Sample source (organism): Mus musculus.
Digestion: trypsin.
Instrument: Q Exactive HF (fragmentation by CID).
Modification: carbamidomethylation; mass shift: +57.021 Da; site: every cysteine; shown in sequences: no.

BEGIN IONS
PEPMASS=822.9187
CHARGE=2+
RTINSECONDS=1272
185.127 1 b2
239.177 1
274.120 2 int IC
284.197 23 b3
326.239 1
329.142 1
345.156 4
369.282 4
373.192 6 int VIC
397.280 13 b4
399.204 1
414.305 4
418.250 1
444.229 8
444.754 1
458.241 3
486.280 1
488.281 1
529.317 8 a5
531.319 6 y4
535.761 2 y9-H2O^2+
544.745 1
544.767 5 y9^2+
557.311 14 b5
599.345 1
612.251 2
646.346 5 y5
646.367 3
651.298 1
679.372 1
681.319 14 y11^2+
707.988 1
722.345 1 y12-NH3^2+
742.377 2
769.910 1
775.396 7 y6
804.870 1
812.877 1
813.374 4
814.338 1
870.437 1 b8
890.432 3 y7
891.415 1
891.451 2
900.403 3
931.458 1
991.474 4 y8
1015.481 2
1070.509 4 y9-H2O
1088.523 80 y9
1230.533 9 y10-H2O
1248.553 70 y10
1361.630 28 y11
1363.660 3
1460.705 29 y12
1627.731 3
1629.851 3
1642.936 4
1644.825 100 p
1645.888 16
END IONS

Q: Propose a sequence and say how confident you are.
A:
#1 AIVICPTDEDLKDR, 99%

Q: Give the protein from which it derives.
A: Heterogeneous nuclear ribonucleoprotein U-like protein 1 (Hnrnpul1, Q8VDM6), residues 529 to 542.

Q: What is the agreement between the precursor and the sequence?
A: Error in ppm: +2.4 (calculated m/z 822.9167).

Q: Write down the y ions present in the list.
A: y4, y5, y6, y7, y8, y9, y10, y11 and y12.

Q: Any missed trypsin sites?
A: Number missed: 1, directly after K12.